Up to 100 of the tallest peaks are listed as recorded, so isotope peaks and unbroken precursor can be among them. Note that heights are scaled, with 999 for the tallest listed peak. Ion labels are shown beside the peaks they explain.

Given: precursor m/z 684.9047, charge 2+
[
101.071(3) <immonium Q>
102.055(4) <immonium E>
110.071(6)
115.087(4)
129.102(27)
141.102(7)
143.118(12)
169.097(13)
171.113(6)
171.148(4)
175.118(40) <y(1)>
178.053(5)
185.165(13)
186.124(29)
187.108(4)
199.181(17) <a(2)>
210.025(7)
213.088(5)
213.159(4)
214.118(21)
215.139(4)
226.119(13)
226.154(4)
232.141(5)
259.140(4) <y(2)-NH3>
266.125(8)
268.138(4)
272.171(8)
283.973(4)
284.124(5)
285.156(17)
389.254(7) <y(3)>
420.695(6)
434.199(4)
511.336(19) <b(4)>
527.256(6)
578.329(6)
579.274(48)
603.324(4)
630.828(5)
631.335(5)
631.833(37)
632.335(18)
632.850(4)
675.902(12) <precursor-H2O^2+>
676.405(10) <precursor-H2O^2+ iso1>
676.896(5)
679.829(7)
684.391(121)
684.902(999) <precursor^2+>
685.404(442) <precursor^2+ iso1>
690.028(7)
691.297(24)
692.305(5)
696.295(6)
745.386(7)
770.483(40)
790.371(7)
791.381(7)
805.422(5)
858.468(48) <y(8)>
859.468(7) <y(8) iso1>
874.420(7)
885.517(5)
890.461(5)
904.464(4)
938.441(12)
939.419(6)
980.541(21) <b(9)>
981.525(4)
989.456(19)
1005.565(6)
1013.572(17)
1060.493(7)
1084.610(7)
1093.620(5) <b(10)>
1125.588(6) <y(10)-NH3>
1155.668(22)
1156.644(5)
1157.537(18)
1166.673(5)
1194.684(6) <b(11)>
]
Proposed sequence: IIQRPGSVELTR 90%
Mods: none
Matched intensity: 68%
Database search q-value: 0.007
Protein's organism: Amycolatopsis mediterranei
Measured neutral mass: 1367.795 Da

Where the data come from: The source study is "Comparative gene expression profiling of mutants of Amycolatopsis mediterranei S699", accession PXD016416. The sample comes from Amycolatopsis mediterranei S699. Recorded for this sample: material: cells. The proteins had been digested by trypsin. The instrument was Q Exactive.